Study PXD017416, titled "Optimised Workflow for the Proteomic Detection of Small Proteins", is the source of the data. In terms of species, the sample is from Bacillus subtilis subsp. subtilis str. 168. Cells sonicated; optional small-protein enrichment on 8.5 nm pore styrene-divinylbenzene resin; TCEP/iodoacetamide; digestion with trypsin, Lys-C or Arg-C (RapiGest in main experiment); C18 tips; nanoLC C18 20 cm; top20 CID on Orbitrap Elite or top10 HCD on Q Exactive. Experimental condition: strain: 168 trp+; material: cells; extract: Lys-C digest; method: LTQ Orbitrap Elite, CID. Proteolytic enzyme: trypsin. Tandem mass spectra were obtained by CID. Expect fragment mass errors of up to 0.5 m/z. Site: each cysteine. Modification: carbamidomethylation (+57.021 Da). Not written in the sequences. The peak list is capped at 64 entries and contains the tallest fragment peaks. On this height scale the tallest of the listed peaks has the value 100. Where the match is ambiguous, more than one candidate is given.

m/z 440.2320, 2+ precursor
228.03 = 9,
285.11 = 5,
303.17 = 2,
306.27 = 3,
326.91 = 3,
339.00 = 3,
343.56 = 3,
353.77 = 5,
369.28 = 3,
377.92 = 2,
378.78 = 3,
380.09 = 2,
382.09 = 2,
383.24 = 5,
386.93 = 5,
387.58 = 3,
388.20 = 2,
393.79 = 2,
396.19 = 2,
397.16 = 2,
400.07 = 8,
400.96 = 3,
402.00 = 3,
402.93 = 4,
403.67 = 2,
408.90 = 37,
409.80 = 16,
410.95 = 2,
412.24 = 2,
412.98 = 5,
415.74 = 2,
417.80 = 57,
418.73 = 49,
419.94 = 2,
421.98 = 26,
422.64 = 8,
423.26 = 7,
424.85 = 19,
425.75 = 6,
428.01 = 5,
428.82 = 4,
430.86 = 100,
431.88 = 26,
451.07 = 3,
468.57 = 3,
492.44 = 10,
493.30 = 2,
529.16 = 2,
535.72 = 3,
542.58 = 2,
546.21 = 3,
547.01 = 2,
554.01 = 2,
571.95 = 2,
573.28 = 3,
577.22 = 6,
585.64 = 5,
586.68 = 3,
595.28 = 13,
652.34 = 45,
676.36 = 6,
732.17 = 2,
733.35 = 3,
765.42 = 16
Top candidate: [Carbamyl]-ALGYEVGK
Estimated probability: 85%
Error: -0.4 ppm | Share of listed intensity explained: 33% | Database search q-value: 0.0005 | Protein: Phosphoglycerate kinase (pgk, P40924) | Protein positions: 228-235 | Protein's organism: Bacillus subtilis | Measured neutral mass: 878.449 Da | Order not fixed by the main ion series: Y4-E5
Fragment ions:
228.03	b2
285.11	b3
303.17	y3
430.86	precursor-H2O^2
595.28	y5
652.34	y6
676.36	b6
733.35	b7
765.42	y7